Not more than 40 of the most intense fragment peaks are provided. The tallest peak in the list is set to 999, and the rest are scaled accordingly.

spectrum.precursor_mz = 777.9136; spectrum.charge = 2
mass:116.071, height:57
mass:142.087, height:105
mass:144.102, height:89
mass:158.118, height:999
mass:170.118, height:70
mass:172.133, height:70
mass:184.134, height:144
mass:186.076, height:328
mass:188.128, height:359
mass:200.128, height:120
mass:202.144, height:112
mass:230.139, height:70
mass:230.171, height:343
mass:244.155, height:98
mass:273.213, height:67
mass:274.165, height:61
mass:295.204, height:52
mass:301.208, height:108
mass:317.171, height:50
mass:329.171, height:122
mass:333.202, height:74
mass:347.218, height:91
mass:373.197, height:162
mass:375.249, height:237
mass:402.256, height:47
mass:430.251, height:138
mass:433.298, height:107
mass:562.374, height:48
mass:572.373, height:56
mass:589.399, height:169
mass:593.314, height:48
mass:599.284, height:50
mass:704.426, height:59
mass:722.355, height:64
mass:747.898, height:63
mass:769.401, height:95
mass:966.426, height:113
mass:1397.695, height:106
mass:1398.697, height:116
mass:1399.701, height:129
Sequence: [TMT6plex]-AEYEEDRGK[TMT6plex] (prob. 0.99)
Modified residues: a TMT 6/10/11-plex tag on the N-terminus and a TMT 6/10/11-plex tag on K9
Chemical formula: C61[13C]8H109N15[15N]2O23
Calculated monoisotopic mass: 1553.8091 Da
Protein: Nebulin (Neb, A0A571BF58)
Protein positions: 455-463
Order taken from the database: G8-K9
Fragment ions:
mass:116.071, height:57, id:?
mass:142.087, height:105, id:?
mass:144.102, height:89, id:?
mass:158.118, height:999, id:?
mass:170.118, height:70, id:?
mass:172.133, height:70, id:?
mass:184.134, height:144, id:?
mass:186.076, height:328, id:?
mass:188.128, height:359, id:?
mass:200.128, height:120, id:?
mass:202.144, height:112, id:?
mass:230.139, height:70, id:?
mass:230.171, height:343, id:tag ion
mass:244.155, height:98, id:?
mass:273.213, height:67, id:a1
mass:274.165, height:61, id:?
mass:295.204, height:52, id:?
mass:301.208, height:108, id:b1
mass:317.171, height:50, id:?
mass:329.171, height:122, id:?
mass:333.202, height:74, id:?
mass:347.218, height:91, id:?
mass:373.197, height:162, id:?
mass:375.249, height:237, id:?
mass:402.256, height:47, id:a2
mass:430.251, height:138, id:b2
mass:433.298, height:107, id:y2
mass:562.374, height:48, id:?
mass:572.373, height:56, id:y3-NH3
mass:589.399, height:169, id:y3
mass:593.314, height:48, id:b3
mass:599.284, height:50, id:?
mass:704.426, height:59, id:y4
mass:722.355, height:64, id:b4
mass:747.898, height:63, id:?
mass:769.401, height:95, id:prec-NH3++
mass:966.426, height:113, id:b6
mass:1397.695, height:106, id:?
mass:1398.697, height:116, id:?
mass:1399.701, height:129, id:?

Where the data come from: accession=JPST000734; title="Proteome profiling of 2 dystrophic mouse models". The sample was taken from Mus musculus. Conditions of this sample: strain: C57BL/6 background; material: tibialis anterior muscle; health: mixed: healthy and Duchenne muscular dystrophy models; multiplexed genotypes: wild type, mdx, mdx52 (3 mice each); fraction: IEF fraction 43. Enzyme: trypsin. Recorded with HCD fragmentation (instrument: Q Exactive).